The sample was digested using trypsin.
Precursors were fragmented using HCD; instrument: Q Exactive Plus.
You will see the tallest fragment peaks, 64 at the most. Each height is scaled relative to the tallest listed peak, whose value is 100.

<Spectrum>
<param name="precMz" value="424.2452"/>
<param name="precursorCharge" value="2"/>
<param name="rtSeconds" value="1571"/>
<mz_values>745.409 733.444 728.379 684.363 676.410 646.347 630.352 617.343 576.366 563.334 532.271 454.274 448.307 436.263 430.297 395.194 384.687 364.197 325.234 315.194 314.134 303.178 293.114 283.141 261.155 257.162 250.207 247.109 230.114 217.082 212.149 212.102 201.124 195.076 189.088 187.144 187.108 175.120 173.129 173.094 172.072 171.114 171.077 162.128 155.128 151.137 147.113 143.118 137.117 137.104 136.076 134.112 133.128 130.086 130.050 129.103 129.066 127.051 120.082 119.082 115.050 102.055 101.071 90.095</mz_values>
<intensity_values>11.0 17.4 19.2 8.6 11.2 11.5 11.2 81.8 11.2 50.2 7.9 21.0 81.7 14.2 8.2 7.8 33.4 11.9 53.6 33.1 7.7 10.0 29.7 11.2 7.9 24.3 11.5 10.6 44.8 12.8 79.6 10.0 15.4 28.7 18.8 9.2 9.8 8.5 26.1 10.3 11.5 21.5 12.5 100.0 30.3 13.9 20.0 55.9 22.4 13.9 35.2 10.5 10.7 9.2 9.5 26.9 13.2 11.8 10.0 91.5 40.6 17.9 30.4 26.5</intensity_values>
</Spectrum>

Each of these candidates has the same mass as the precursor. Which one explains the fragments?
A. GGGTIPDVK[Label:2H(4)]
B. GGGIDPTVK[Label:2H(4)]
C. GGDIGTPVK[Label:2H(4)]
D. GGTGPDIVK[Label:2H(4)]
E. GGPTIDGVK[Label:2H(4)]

Pick B, GGGIDPTVK[Label:2H(4)].

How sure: very strong, 99%
Identified fragments: b2 = 115.05, y1-H2O = 133.13, y1-NH3 = 134.11, y1 = 151.14, b3 = 172.07, y2 = 250.21, y4-H2O = 430.30, y4 = 448.31, y5 = 563.33, y6 = 676.41, y7 = 733.44